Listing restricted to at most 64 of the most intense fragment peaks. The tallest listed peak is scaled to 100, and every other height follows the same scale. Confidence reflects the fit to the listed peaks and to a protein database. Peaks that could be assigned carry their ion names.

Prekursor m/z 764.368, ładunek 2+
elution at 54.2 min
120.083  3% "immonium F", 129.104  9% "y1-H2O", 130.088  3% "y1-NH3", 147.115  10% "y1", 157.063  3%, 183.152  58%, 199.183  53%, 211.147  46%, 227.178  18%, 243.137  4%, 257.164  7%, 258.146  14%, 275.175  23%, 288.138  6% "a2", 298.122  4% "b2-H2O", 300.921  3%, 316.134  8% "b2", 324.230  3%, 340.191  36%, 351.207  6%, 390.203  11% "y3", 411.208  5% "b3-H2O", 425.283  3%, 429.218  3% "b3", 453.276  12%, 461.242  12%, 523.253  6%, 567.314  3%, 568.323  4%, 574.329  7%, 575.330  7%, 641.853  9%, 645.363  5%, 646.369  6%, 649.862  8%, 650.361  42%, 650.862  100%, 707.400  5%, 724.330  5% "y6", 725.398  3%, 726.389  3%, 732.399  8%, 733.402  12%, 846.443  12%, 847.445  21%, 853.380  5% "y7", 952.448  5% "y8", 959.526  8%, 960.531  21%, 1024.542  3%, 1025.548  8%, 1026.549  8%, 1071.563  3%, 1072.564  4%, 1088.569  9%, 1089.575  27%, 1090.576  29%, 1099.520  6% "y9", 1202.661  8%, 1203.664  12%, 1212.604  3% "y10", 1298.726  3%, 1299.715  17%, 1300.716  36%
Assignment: EWLFVEGYNENK (very likely)
Formula: C71H98N16O22
Backbone bonds with an ion: 7 of 11
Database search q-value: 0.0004
Taxon: Carnobacterium maltaromaticum
Order taken from the database: E1-W2, G7-N9, E10-N11
Another precursor seems to contribute: IIPLELNSALADQK, charge 2, m/z 762.95; its peaks: 227.178 is b2, 275.175 is y2, 324.230 is b3, 461.242 is y4, 574.329 is y5, 645.363 is y6, 732.399 is y7, 846.443 is y8, 959.526 is y9, 1088.569 is y10

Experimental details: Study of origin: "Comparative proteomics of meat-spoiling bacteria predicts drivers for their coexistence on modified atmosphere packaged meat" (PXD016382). Conditions of this sample: material: bacterial cells; medium: meat simulation medium; time: exponential growth phase. Peptides were produced with trypsin as the protease. MS instrument: Q Exactive HF-X | fragmentation: HCD.